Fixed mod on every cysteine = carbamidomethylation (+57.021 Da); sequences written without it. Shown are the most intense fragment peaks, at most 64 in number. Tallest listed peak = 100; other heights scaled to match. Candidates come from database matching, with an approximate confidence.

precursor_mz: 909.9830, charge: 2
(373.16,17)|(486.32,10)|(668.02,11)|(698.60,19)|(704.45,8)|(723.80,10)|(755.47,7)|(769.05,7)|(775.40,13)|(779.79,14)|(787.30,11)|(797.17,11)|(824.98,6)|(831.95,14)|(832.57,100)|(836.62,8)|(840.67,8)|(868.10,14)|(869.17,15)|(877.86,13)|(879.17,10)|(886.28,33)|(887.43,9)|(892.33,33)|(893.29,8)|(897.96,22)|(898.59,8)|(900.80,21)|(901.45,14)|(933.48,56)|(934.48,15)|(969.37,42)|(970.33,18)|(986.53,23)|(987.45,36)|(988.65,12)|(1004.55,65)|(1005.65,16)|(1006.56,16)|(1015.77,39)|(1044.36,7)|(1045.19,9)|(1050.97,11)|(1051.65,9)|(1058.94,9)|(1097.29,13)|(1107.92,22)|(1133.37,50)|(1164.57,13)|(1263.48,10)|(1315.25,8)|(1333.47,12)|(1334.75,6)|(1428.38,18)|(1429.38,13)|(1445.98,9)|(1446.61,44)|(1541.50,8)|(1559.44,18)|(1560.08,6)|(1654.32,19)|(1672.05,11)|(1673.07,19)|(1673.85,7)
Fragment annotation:
mz,ion
832.57,y8
1004.55,y10
933.48,y9
1133.37,y11
1446.61,b15
969.37,b10-H2O
987.45,b10
886.28,b9
986.53,y10-H2O
900.80,parent-H2O²⁺
970.33,b10-H2O M+1
373.16,y3
1005.65,y10 M+1
934.48,y9 M+1
775.40,y7
988.65,b10 M+1
1333.47,b14
787.30,a8
797.17,b8-H2O
486.32,y4
887.43,b9 M+1
704.45,y6
1541.50,b16-H2O
1044.36,b11
824.98,y16²⁺
Proposed peptides: {"AVTADDLEATGAM[Oxidation]ALLLK": "99%"}
Chemical formula: C78H135N19O28S | Monoisotopic mass: 1817.9445 Da | Precursor mass error: +3.8 ppm | Explained intensity: 55% | Bonds covered: 9 of 17 | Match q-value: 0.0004 | Protein: Formate--tetrahydrofolate ligase (fhs_3, A0A1F2PFH9) | Protein positions: 232-249 | Observed mass: 1817.951 Da

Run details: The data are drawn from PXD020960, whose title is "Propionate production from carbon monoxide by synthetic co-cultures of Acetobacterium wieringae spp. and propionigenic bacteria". Organisms in this study: Acetobacterium wieringae and Anaerotignum neopropionicum DSM 3847. Recorded for this sample: strain: Acetobacterium wieringae strain JM + Anaerotignum neopropionicum DSM 3847; material: cell pellet; treatment: carbon monoxide with 20 mM acetate; medium: basal medium with 1 mM formate, 0.1 g/L yeast extract, 20 mM acetate, CO/N2/CO2 (50:30:20) headspace; time: day 4; extract: SDS lysate, in-gel trypsin digest; fraction: gel slice 2. Proteins were subjected to digestion with trypsin. Tandem mass spectra were obtained on LTQ Orbitrap by means of CID fragmentation. Low-resolution MS/MS; allow 0.5 m/z on fragment masses.